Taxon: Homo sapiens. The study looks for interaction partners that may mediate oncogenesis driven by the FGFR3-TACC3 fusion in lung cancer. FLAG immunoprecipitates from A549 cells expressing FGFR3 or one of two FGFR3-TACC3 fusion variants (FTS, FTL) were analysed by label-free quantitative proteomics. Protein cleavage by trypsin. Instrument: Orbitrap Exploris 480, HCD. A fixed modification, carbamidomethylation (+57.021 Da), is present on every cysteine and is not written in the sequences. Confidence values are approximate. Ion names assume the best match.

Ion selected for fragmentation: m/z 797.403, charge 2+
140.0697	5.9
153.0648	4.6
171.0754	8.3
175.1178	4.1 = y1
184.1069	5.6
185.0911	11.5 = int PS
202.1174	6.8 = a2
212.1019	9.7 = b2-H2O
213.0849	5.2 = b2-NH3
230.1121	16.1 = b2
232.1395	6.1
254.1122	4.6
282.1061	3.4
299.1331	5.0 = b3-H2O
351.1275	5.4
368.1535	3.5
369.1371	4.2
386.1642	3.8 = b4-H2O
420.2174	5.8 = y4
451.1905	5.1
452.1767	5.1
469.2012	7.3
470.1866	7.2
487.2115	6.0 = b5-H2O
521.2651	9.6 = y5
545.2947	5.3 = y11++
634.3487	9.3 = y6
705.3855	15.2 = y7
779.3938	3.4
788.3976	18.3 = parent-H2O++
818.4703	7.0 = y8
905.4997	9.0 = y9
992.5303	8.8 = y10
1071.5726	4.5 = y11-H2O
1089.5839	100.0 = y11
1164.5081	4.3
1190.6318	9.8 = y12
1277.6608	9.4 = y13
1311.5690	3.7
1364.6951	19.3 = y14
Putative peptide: QTSSTPSSLALTSASR
Confidence: 99%
Modified residues: none
Chemical formula: C64H112N20O27
Calculated monoisotopic mass: 1592.8006 Da
Intensity explained: 77%
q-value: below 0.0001
Residues whose order the peaks leave open: Q1-T2, S13-S15